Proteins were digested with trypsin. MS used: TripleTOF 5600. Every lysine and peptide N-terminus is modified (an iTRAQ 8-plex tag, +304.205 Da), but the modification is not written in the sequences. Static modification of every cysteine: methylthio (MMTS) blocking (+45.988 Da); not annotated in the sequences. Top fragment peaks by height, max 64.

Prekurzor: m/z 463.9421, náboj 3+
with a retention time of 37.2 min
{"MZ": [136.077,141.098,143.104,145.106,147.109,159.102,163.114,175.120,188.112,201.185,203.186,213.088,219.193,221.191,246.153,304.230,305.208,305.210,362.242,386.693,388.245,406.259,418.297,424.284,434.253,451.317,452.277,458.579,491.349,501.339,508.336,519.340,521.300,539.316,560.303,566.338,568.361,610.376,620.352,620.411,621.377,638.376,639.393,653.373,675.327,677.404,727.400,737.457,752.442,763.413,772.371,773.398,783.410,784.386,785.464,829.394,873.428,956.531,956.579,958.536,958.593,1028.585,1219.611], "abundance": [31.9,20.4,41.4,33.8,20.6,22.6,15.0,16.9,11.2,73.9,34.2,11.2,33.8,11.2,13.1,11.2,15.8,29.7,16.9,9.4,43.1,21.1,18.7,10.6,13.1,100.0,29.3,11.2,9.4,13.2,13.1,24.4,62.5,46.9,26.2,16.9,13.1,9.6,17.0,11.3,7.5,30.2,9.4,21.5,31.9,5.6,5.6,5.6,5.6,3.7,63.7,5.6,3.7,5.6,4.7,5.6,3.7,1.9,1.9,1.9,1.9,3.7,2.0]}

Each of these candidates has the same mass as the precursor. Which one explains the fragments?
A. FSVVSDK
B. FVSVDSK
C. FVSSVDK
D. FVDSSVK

Candidate A: FSVVSDK. Matches among the b and y ions: 8 for A, 6 for B, 5 for C and 2 for D.

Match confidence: 0.99
Assignments: y(1) +K 451.32, y(2) +D 566.34, y(3) +S 653.37, y(4) +V 752.44, b(1) +F 452.28, b(2) +S 539.32, b(3) +V 638.38, b(4) +V 737.46, b(2)-H2O 521.30, a(1) 424.28, a(3) 610.38, whole tag 305.21